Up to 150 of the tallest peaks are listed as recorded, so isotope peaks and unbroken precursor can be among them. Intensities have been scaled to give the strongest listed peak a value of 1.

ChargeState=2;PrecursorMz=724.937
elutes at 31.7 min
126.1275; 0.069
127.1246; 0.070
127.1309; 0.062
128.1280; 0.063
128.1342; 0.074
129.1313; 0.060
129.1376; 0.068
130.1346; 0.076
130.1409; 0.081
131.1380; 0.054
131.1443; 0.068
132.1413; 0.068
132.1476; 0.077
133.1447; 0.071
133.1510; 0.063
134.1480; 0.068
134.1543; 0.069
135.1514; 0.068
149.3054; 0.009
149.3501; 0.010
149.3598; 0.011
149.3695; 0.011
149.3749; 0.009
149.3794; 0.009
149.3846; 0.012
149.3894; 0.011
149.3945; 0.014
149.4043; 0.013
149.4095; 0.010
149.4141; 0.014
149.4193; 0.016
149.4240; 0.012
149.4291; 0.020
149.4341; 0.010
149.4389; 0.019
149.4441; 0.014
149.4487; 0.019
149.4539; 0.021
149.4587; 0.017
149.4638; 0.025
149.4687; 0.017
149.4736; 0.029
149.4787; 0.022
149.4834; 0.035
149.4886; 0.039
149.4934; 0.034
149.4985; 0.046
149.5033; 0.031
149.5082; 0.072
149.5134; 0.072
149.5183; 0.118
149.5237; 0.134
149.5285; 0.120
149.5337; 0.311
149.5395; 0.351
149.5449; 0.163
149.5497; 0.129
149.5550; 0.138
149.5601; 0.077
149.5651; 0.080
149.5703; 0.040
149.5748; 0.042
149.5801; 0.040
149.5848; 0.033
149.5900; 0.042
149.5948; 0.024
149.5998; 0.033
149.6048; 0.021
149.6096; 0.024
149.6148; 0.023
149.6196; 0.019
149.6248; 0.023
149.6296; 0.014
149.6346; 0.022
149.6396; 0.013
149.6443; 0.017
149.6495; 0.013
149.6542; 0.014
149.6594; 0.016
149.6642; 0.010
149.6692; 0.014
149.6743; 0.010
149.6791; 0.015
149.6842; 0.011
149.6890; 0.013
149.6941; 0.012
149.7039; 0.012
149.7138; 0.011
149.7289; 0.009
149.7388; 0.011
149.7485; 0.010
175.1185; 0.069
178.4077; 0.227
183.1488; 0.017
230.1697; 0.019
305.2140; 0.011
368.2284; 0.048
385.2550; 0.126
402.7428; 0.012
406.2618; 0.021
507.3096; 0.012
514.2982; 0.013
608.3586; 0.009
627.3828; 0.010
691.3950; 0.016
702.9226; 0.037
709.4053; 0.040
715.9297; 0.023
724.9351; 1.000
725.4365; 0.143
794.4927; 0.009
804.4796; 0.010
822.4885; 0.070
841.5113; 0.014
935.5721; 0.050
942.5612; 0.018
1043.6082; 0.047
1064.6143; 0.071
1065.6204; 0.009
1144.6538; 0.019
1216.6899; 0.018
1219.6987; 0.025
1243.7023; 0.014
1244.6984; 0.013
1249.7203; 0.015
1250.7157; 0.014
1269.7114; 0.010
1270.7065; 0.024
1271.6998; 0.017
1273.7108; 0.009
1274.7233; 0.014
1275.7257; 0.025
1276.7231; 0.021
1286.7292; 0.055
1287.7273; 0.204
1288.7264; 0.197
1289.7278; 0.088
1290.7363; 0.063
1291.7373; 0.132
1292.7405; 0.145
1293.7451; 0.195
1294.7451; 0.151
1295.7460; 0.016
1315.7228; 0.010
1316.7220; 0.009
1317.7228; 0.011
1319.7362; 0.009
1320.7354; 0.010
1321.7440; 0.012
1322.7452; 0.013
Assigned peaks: reporter ion = 126.1275 | reporter ion = 127.1246 | reporter ion = 127.1309 | reporter ion = 128.1280 | reporter ion = 128.1342 | reporter ion = 129.1313 | reporter ion = 129.1376 | reporter ion = 130.1346 | reporter ion = 130.1409 | reporter ion = 131.1380 | reporter ion = 131.1443 | reporter ion = 132.1413 | reporter ion = 132.1476 | reporter ion = 133.1447 | reporter ion = 133.1510 | reporter ion = 134.1480 | reporter ion = 134.1543 | reporter ion = 135.1514 | y1 = 175.1185 | intact tag = 305.2140 | y3-NH3 = 368.2284 | y3 = 385.2550 | b1 = 406.2618 | b2 = 507.3096 | y4 = 514.2982 | b3 = 608.3586 | y5 = 627.3828 | b4-H2O = 691.3950 | b4 = 709.4053 | precursor-H2O++ = 715.9297 | precursor++ = 724.9351 | precursor++ M+1 = 725.4365 | a5 = 794.4927 | b5-H2O = 804.4796 | b5 = 822.4885 | y7 = 841.5113 | b6 = 935.5721 | y8 = 942.5612 | y9 = 1043.6082 | b7 = 1064.6143 | b7 M+1 = 1065.6204
Interpretation: [TMTpro]-TTTTLIEPIR, 90%
PTMs: a TMTpro tag on the N-terminus; Calculated monoisotopic mass: 1447.8571 Da; Matched intensity: 39%; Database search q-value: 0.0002; Order not fixed by the main ion series: P8-I9

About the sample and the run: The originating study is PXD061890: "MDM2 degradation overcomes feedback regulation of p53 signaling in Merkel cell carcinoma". Derived from Homo sapiens. Proteins were subjected to digestion with trypsin. The peptide ions were fragmented by HCD; the mass spectrometer was Orbitrap Fusion Lumos.